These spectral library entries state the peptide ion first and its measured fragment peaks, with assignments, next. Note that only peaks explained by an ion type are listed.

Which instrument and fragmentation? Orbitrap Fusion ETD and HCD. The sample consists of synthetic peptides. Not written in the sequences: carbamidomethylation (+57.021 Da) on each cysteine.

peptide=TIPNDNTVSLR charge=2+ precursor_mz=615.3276
175.119=0.025 (y1)
184.108=0.012 (PN-CO internal)
187.144=0.310 (a2)
212.103=0.066 (PN internal)
215.139=0.056 (b2)
288.203=0.011 (y2)
327.130=0.033 (PND internal)
375.234=0.057 (y3)
441.172=0.015 (PNDN internal)
474.303=0.052 (y4)
499.256=0.054 (y9-H2O^2)
499.749=0.131 (y9-NH3^2)
508.261=1.000 (y9^2)
575.351=0.047 (y5)
689.393=0.070 (y6)
804.421=0.138 (y7)
901.440=0.024 (y8-NH3)
918.463=0.186 (y8)
998.497=0.011 (y9-NH3)
1015.515=0.438 (y9)
Confidence: near certain

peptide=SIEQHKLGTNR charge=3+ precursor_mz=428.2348
110.071=0.106 (immonium H)
173.128=1.000 (a2)
175.119=0.046 (y1)
201.123=0.102 (b2)
240.097=0.028 (EQ-H2O internal)
258.108=0.020 (EQ internal)
266.160=0.070 (HK internal)
344.709=0.042 (y6^2)
377.153=0.065 (EQH-H2O internal)
390.210=0.029 (y3)
395.166=0.078 (EQH internal)
399.223=0.051 (y10^3)
413.238=0.288 (y7^2)
422.560=0.020 (p-NH3^3)
447.230=0.305 (y4)
468.261=0.108 (y8-H2O^2)
468.756=0.117 (y8-NH3^2)
477.267=0.045 (y8^2)
523.261=0.054 (EQHK internal)
532.783=0.475 (y9-H2O^2)
541.788=0.512 (y9^2)
560.314=0.370 (y5)
598.330=0.075 (y10^2)
688.409=0.217 (y6)
825.468=0.094 (y7)
Confidence: near certain

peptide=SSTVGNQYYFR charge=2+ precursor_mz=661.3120
147.076=0.033 (a2)
173.128=0.132 (TV-CO internal)
175.071=0.034 (b2)
175.119=0.067 (y1)
183.112=0.025 (TV-H2O internal)
201.123=0.039 (TV internal)
258.108=0.333 (b3-H2O)
276.119=0.063 (b3)
322.187=0.107 (y2)
357.176=0.085 (b4-H2O)
485.250=0.126 (y3)
523.755=0.025 (y8^2)
565.274=0.044 (y9-H2O^2)
648.314=0.182 (y4)
759.349=0.032 (y5-NH3)
776.372=0.116 (y5)
890.415=0.177 (y6)
930.409=0.078 (y7-NH3)
947.436=1.000 (y7)
1046.502=0.259 (y8)
Confidence: near certain

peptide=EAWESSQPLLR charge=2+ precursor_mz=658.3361
159.092=0.686 (immonium W)
173.092=0.075 (a2)
175.119=0.119 (y1)
183.076=0.040 (b2-H2O)
201.086=0.055 (b2)
216.101=0.040 (SQ internal)
258.124=0.039 (AW internal)
288.135=0.044 (WE-CO internal)
288.203=0.083 (y2)
316.129=0.183 (WE internal)
369.155=0.211 (b3-H2O)
387.166=0.098 (b3)
403.160=0.035 (WES internal)
498.199=0.067 (b4-H2O)
498.339=0.617 (y4)
516.207=0.061 (b4)
549.781=0.093 (y9-NH3^2)
558.293=0.035 (y9^2)
626.399=0.153 (y5)
713.430=0.382 (y6)
782.453=0.041 (y7-H2O)
800.462=1.000 (y7)
911.493=0.137 (y8-H2O)
929.505=0.597 (y8)
1115.586=0.140 (y9)
Confidence: near certain

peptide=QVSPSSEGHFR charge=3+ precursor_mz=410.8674
102.055=0.183 (immonium E)
110.071=0.281 (immonium H)
157.097=0.557 (SP-CO internal)
175.119=0.255 (y1)
185.092=0.397 (SP internal)
200.139=0.387 (a2)
210.124=0.175 (b2-H2O)
211.107=0.162 (b2-NH3)
230.127=0.202 (y3^2)
258.637=0.197 (y4^2)
297.155=0.298 (b3-H2O)
298.136=0.149 (b3-NH3)
306.147=0.942 (y8^3)
314.153=0.141 (y5-H2O^2)
322.187=0.409 (y2)
335.157=0.141 (y9^3)
366.674=0.282 (y6^2)
401.185=0.212 (y7-H2O^2)
404.863=0.453 (p-H2O^3)
458.716=1.000 (y8^2)
459.226=0.411 (y8^2 13C)
481.240=0.149 (b5-H2O)
493.226=0.109 (y9-H2O^2)
502.232=0.373 (y9^2)
516.267=0.988 (y4)
568.270=0.108 (b6-H2O)
645.310=0.471 (y5)
732.342=0.683 (y6)
801.361=0.128 (y7-H2O)
819.373=0.985 (y7)
Confidence: near certain

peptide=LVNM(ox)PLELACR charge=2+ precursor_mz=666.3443
175.119=0.027 (y1)
185.165=0.177 (a2)
213.159=0.082 (b2)
262.085=0.202 (NM(ox) internal)
327.202=0.198 (b3)
335.149=0.029 (y2)
340.187=0.015 (PLE internal)
361.153=0.021 (VNM(ox) internal)
406.186=0.067 (y3)
429.728=0.080 (y7^2)
471.247=0.021 (y8-CH4SO^2)
474.237=0.066 (b4)
503.245=0.056 (y8^2)
519.270=0.097 (y4)
528.268=0.029 (y9-CH4SO^2)
560.268=0.047 (y9^2)
634.344=0.247 (p-CH4SO^2)
648.312=0.111 (y5)
761.396=0.056 (y6)
841.427=0.024 (y7-NH3)
858.449=1.000 (y7)
941.486=0.043 (y8-CH4SO)
1005.486=0.064 (y8)
1055.528=0.100 (y9-CH4SO)
1102.500=0.016 (y9-NH3)
1119.526=0.103 (y9)
Confidence: near certain